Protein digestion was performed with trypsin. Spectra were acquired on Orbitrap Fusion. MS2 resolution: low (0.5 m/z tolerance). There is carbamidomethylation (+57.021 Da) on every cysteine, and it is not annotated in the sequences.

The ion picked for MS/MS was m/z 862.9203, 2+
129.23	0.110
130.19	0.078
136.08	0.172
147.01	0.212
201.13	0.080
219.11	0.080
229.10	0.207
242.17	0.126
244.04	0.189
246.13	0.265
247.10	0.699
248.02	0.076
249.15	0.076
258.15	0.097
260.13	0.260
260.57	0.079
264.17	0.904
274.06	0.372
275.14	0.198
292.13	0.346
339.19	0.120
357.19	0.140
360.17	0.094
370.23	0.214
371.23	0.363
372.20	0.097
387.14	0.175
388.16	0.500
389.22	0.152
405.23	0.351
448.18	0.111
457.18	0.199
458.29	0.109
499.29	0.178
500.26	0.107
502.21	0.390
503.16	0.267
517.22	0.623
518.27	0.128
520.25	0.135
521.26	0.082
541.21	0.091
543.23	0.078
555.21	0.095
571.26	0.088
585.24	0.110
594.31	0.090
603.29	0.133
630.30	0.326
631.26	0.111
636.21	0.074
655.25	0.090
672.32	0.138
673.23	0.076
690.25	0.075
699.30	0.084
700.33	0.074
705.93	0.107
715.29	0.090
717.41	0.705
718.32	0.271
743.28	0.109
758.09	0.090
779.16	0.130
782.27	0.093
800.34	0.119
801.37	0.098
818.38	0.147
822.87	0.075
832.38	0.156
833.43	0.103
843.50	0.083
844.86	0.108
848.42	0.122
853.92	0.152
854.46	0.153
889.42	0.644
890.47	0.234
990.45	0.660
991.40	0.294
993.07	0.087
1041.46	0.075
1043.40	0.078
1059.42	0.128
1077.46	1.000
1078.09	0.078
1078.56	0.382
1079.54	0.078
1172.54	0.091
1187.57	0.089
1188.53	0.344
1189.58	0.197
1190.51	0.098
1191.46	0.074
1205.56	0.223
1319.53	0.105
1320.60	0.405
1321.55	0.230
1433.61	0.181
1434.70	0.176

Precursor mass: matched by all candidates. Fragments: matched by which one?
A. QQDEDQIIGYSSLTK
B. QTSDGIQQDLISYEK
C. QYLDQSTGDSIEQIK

Choice C, QYLDQSTGDSIEQIK.

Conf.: 0.99
What each peak is:
y1: 147.01
y2: 260.13
y3: 388.16
y4: 517.22
y5: 630.30
y6: 717.41
y7: 832.38
y8: 889.42
y9: 990.45
y10: 1077.46
y11: 1205.56
y11(2+): 603.29
y12: 1320.60
y13: 1433.61
b2: 292.13
b3: 405.23
b4: 520.25
y2-18: 242.17
y3-18: 370.23
y11-18: 1187.57
y11-17: 1188.53
b2-18: 274.06
b3-18: 387.14
b4-18: 502.21
b7-18: 818.38
b12-18: 1319.53
a2: 264.17
precursor-18(2+): 853.92
Y immonium: 136.08
y3 isotope: 389.22
y4 isotope: 518.27
y7 isotope: 833.43
y8 isotope: 890.47
y11-17 isotope: 1189.58
y12 isotope: 1321.55
y13 isotope: 1434.70